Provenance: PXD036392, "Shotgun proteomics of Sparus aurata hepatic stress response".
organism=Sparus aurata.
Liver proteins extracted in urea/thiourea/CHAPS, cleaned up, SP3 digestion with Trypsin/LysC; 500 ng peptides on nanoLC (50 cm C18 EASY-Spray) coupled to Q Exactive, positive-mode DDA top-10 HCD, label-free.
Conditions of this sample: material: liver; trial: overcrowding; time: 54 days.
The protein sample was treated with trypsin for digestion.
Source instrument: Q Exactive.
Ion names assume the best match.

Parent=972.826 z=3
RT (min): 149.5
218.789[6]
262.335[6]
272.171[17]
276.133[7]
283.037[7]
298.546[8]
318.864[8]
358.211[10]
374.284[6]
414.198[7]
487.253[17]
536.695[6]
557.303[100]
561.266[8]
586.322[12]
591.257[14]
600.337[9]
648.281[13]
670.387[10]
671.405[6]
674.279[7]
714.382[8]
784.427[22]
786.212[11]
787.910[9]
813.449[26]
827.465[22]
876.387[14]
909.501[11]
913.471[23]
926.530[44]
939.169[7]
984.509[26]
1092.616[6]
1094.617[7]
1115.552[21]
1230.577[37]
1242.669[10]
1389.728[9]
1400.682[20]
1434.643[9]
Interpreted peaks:
mz,ion
272.17,y(2) +PR
557.30,y(5) +PTS
670.39,y(6) +L
784.43,y(7) +N
913.47,y(8) +E
984.51,y(9) +A
1115.55,y(10) +M
1230.58,y(11) +D
1400.68,y(13) +GI
586.32,b(5)
813.45,b(7) +IN
926.53,b(8) +I
909.50,b(8)-NH3
1092.62,b(10)-H2O
276.13,int(FQ)
358.21,int(PFL)
414.20,int(QGID)
487.25,int(PFLE)
591.26,int(PSMFQ)
600.34,int(PFLEI)
648.28,int(PSMFQG)
714.38,int(PFLEIN)
Top hit: VPFLEINIPSMFQGIDMAENLPTSPR
ID confidence: 90%
PTMs: none
Theoretical neutral mass: 2915.4561 Da
Bonds covered: 12 of 25
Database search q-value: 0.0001
Protein match: Sulfotransferase (LOC115584909, A0A671VKS3)
Organism: Sparus aurata
Neutral mass: 2915.456 Da